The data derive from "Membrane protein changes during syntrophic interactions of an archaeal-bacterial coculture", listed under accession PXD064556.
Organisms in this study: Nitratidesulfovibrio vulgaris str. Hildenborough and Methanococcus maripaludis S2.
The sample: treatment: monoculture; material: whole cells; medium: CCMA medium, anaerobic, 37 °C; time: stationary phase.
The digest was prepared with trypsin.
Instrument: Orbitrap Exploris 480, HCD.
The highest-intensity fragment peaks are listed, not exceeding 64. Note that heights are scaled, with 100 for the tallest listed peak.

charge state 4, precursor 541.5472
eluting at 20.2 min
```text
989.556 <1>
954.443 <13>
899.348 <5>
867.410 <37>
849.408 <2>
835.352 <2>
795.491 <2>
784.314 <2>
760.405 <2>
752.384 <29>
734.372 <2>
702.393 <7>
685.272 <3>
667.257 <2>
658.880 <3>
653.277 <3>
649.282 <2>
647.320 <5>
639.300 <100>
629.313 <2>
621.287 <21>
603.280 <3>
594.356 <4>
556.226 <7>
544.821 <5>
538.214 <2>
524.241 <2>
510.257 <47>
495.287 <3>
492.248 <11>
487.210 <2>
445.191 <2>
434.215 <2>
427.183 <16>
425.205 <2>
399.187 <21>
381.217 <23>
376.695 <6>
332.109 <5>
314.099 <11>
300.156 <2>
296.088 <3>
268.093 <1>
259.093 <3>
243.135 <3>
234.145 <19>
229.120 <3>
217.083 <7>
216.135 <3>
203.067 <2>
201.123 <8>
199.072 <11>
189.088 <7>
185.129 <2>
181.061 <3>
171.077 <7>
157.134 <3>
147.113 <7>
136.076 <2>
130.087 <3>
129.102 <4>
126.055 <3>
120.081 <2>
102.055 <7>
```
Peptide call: YRPETLSEVVGHHEIIKR
ID confidence: 90%
Mods: none
Backbone bonds with an ion: 7 of 17
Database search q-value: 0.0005
Fragment matches:
| m/z | ion |
|---|---|
| 102.055 | E immonium |
| 136.076 | Y immonium |
| 495.287 | y8 2+ |
| 544.821 | y9 2+ |
| 594.356 | y10 2+ |
| 629.313 | b5-H2O |
| 647.320 | b5 |
| 658.880 | y11 2+ |
| 702.393 | y12 2+ |
| 760.405 | b6 |
| 795.491 | y6 |
| 989.556 | y8 |
Probable co-eluting peptide: ESDLEEFSK [z=2] - y1 147.113, b2 217.083, y2 234.145, b3 332.109, y3 381.217, b4 445.191, y4 510.257, y5 639.300, y6 752.384, y7 867.410, y8 954.443